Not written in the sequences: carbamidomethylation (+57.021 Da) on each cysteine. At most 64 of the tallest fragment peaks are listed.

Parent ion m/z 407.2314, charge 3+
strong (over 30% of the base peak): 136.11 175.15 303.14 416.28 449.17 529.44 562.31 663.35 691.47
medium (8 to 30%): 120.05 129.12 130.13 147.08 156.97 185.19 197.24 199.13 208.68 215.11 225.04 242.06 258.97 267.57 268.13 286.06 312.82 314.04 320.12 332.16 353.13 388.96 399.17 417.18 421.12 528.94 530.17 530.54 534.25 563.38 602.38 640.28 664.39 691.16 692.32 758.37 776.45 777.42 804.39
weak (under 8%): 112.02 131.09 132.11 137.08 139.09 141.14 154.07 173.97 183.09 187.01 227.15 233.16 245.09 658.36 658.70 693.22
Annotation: y1 at 175.15, y2 at 303.14, y3 at 416.28, y3(2+) at 208.68, y4 at 529.44, y5 at 658.36, y8(2+) at 528.94, b2 at 320.12, b3 at 449.17, b4 at 562.31, b5 at 691.47, b6 at 804.39, Y immonium at 136.11, y3+i at 417.18, b4+i at 563.38, b5+i at 692.32
Match: YRELELLQR - almost certain
Calculated mass: 1218.6721 Da; Mass error: +0.2 ppm; Matched intensity: 51%; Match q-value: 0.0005; Measured neutral mass: 1218.672 Da

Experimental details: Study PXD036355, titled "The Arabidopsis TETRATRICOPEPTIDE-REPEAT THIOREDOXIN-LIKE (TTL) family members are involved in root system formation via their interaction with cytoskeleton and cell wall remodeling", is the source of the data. Organism: Arabidopsis thaliana. Experimental condition: material: seedlings (2-week-old); extract: anti-GFP immunoprecipitate. The digest was prepared with trypsin. Source instrument: Orbitrap Fusion. MS2 resolution: low (0.5 m/z tolerance).